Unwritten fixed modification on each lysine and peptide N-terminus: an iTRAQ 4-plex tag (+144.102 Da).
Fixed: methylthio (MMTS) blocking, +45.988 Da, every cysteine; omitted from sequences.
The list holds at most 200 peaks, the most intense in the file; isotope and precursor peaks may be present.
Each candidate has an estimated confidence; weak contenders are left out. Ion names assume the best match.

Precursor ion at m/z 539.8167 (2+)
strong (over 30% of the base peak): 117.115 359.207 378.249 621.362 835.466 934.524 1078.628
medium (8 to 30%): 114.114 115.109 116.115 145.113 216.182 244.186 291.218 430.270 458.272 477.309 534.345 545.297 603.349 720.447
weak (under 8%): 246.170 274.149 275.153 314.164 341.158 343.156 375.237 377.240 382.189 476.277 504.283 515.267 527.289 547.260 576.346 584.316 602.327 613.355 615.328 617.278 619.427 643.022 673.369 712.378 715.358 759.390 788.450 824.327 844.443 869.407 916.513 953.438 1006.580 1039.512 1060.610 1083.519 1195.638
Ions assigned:
ion	m/z
y1 +K	291.218
y2 +S	378.249
y3 +V	477.309
y4 +G	534.345
y5 +S	621.362
y6 +V	720.447
y7 +D	835.466
b2 +VD	359.207
b3 +V	458.272
b4 +S	545.297
b5 +G	602.327
y5-18	603.349
b4-18	527.289
b5-18	584.316
a1	216.182
a3	430.270
tag reporter	114.114
tag reporter	115.109
tag reporter	116.115
tag reporter	117.115
Candidate: VDVSGVSK
Estimated probability: 0.99
Elemental formula: C41[13C]6H83N11[15N]2O15
Calculated mass: 1077.6274 Da
Error: -7.9 ppm
Intensity explained: 61%
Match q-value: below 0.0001
Protein: Large ribosomal subunit protein uL3 (rplC, B5ELX9)
Location: 108-115

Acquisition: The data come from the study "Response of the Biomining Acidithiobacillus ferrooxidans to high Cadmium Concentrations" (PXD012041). The specimen is from Acidithiobacillus ferrooxidans ATCC 53993. The proteins underwent trypsin digestion. Instrument = TripleTOF 5600.